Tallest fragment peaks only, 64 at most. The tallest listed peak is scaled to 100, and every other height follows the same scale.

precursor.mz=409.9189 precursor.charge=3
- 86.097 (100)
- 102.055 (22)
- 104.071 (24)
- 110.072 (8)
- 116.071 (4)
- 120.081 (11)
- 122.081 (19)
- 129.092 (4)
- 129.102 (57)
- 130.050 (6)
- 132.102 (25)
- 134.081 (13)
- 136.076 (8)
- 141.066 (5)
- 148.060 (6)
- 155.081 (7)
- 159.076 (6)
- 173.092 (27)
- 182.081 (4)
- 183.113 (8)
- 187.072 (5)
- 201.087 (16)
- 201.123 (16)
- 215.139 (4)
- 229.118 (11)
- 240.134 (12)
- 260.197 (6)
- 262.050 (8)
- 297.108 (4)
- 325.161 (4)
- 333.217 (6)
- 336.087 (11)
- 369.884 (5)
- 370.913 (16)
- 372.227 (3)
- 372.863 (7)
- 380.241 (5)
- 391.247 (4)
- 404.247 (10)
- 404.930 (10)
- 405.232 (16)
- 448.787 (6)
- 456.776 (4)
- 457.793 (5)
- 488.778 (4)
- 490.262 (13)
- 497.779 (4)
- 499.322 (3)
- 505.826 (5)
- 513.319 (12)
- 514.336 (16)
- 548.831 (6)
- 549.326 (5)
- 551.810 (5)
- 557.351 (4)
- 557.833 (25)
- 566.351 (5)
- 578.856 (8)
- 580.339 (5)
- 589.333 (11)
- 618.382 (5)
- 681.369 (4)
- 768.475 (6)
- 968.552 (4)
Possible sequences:
1) AEKRILQEKL - 0.90
Modified residues: none
Chemical formula: C54H98N16O16
Theoretical neutral mass: 1226.7347 Da
Explained intensity: 35%
Bond coverage: 4 of 9
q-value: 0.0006
Residues whose order the peaks leave open: K3-E8
Peaks accounted for: {"86.10": "immonium L/I", "102.06": "immonium E", "132.10": "y1", "173.09": "a2", "201.09": "b2", "260.20": "y2", "404.25": "parent-NH3+++", "505.83": "y8-NH3++", "514.34": "y8++", "548.83": "b9++", "578.86": "y9++", "968.55": "b8"}

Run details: Taxonomy: Homo sapiens. Experimental condition: strain: HMy2.C1R transfected with HLA-B*40:02; material: B lymphoblastoid cells; extract: HLA class I-bound peptides (W6/32 immunoaffinity, acid elution). Protease: none. MS/MS on Q Exactive, fragmentation by HCD.